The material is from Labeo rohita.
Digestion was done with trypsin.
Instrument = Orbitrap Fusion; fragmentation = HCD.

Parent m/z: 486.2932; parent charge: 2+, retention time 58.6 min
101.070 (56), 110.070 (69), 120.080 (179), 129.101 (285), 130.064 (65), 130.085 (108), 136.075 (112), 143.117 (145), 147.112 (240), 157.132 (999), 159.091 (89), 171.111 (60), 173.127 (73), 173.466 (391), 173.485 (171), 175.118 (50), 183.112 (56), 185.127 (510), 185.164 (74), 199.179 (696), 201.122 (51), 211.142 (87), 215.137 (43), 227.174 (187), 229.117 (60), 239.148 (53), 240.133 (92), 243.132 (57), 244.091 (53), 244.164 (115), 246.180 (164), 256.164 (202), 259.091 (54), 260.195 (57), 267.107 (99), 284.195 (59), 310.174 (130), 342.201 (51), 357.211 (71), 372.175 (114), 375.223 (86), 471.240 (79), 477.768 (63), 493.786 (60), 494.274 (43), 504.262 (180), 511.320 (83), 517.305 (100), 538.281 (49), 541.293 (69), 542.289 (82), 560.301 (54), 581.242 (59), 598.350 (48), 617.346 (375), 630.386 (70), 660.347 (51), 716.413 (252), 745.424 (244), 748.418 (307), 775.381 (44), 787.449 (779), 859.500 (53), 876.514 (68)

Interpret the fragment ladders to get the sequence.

A neutral mass of 970.572 Da follows from the precursor at m/z 486.2932 with charge 2+.

y series, C-terminal end first, starting from the mass of water plus a proton (19.018):
y1 147.112: +128.094 = K
y2 246.180: +99.068 = V
y3 375.223: +129.043 = E
y4 504.262: +129.039 = E
y5 617.346: +113.084 = L/I
y6 716.413: +99.067 = V
y7 787.449: +71.036 = A
Last y ion to MH+: 184.13 = a gap that could be A + L/I

b-ion ladder, read starting at the N-terminus, from a single proton (1.007):
b2 185.127: +184.120 = a gap that could be A + L/I
b3 256.164: +71.037 = A

Together the steps give <184.120>AVLEEVK, with each open stretch written as its mass. L = Leu or Ile.

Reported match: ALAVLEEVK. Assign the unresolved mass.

AL accounts for the 184.120 gap (calc. 184.121).
Total: 970.570 Da calculated, 970.572 Da from the precursor.

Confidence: 0.99
Explained peaks:
y1 147.112
y2 246.180
y3 375.223
y4 504.262
y5 617.346
y6 716.413
y7 787.449
b2 185.127
b3 256.164
y1-H2O 129.101
y1-NH3 130.085
y3-H2O 357.211
a2 157.132
int AV-CO 143.117
int AV 171.111
int EV-CO 201.122
int LE-CO 215.137
int EV 229.117
int LE 243.132
int EE 259.091
int LAV 284.195
int VLE 342.201
int LEE 372.175
int VLEE 471.240